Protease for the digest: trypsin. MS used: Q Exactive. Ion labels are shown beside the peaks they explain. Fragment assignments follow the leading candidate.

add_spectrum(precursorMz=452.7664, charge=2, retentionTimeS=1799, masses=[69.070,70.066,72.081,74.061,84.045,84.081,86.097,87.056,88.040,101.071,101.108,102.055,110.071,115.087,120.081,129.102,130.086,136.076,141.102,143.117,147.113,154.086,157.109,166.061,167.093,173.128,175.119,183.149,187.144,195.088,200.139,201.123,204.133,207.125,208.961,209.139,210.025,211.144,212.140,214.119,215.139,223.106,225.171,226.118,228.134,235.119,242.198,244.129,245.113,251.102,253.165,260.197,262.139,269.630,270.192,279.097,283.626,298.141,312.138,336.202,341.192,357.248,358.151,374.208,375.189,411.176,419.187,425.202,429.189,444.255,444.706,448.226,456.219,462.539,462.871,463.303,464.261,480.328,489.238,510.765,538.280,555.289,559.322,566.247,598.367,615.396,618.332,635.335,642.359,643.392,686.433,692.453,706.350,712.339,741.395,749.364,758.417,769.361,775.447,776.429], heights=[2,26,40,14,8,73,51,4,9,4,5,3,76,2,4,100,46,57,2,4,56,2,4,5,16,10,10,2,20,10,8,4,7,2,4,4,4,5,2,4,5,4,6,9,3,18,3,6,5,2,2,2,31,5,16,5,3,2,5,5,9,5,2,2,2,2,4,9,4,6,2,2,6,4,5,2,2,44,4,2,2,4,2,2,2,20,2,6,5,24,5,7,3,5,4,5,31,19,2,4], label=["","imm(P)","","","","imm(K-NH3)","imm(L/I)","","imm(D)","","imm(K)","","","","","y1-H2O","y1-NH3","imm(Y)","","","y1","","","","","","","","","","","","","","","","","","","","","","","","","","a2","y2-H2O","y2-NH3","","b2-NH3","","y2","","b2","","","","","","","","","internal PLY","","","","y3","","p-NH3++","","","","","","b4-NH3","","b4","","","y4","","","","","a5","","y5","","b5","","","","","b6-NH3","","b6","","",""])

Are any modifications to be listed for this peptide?
None to report.

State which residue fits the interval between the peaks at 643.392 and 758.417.
The spacing of 115.025 matches aspartate (D), whose residue mass is 115.027.

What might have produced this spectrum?
1) RLPLYDK - 0.99
Likely interfering peptide: TKPHVNIGTIGHVDHGK, 4+, precursor 453.25. Ions: y2 204.133, y3 341.192, y4 456.219, b4 464.261, y5 555.289, y7 749.364